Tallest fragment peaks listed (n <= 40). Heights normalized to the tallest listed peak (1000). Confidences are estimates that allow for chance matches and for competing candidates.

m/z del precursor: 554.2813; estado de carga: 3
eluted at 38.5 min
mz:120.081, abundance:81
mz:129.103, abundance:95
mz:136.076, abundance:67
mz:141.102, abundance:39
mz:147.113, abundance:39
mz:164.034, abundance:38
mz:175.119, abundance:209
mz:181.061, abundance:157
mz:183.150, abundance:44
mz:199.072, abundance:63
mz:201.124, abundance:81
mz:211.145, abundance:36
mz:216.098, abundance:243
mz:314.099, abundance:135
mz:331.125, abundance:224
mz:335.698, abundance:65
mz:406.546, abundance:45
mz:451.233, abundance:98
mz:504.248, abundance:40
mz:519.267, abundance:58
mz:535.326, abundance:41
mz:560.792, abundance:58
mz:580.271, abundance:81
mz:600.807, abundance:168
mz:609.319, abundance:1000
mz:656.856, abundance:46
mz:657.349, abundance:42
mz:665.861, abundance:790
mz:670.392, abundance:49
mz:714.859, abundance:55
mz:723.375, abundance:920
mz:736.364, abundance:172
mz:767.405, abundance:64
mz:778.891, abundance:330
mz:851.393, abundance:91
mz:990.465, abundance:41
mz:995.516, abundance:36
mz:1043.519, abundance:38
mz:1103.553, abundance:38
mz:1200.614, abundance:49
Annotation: y1 = 175.119 | y3 = 451.233 | y4 = 580.271 | y6 = 736.364 | y7 = 851.393 | y8^2 = 504.248 | y9^2 = 560.792 | y10^2 = 609.319 | y11^2 = 665.861 | y12^2 = 723.375 | b2 = 216.098 | b3 = 331.125 | y8-17 = 990.465 | y9-17 = 1103.553 | y10-17 = 1200.614 | y10-17^2 = 600.807 | y11-18^2 = 656.856 | y11-17^2 = 657.349 | y12-17^2 = 714.859 | y13-17^2 = 778.891 | b2-17 = 199.072 | b3-17 = 314.099 | int LP-28 = 183.150 | int LP = 211.145 | imm(F) = 120.081
Best hit: SQDLPLRDGVEFER [firm]
Chemical formula: C71H113N21O25
Mass error: +0.3 ppm
Bond coverage: 10 of 13
Protein: Probable enoyl-CoA hydratase, mitochondrial (FUG_LOCUS122074, A0A4U9F502)
Protein's organism: Gibberella zeae
Precursor neutral mass: 1659.822 Da
Order not shown by the fragments: S1-Q2, G9-V10, F12-E13

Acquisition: The specimen is from Fusarium graminearum. Sample details: extract: stress granule-enriched fraction. Proteins were cut into peptides with trypsin. The measurements were made on Q Exactive.